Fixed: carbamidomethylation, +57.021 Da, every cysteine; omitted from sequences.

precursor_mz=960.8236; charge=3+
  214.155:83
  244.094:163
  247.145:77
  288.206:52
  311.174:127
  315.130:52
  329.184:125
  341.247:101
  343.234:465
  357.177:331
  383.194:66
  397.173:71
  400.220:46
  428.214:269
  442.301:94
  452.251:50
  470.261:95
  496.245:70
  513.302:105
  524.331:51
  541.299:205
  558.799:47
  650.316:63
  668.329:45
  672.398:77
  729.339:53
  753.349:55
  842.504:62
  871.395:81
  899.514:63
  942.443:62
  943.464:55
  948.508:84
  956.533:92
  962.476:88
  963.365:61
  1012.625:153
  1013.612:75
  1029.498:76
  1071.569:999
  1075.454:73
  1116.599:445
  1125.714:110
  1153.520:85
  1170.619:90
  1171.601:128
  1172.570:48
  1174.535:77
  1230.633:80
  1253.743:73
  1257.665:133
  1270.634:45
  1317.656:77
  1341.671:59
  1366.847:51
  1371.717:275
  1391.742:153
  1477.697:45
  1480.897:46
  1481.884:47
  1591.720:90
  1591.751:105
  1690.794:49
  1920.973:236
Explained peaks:
343.234 → y(3)
442.301 → y(4)
672.398 → y(6)
842.504 → y(8)
899.514 → y(9)
956.533 → y(10)
244.094 → b(3)
357.177 → b(4)
470.261 → b(5)
541.299 → b(6)
452.251 → b(5)-18
329.184 → a(4)
513.302 → a(6)
400.220 → internal VNSV
Peptide matches:
#1 GDAIIAPVTSAWNDVNSVNGGGLTEVPVK (0.90)
Modifications: none
Molecular formula: C126H202N34O43
Theoretical neutral mass: 2879.4665 Da
Share of listed intensity explained: 26%
Bonds covered: 10 of 28
Protein's organism: Danio rerio
Residues whose order the peaks leave open: G1-A3, P7-N19, G22-L23, T24-E25, P27-K29

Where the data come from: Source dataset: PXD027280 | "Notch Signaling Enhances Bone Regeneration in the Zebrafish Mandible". Origin (species): Danio rerio. Conditions of this sample: material: regenerating mandible tissue. Protease: trypsin. Run on Q Exactive HF. The peak lists were processed by MaxQuant, which moves fragments of known charge to their 1+ m/z.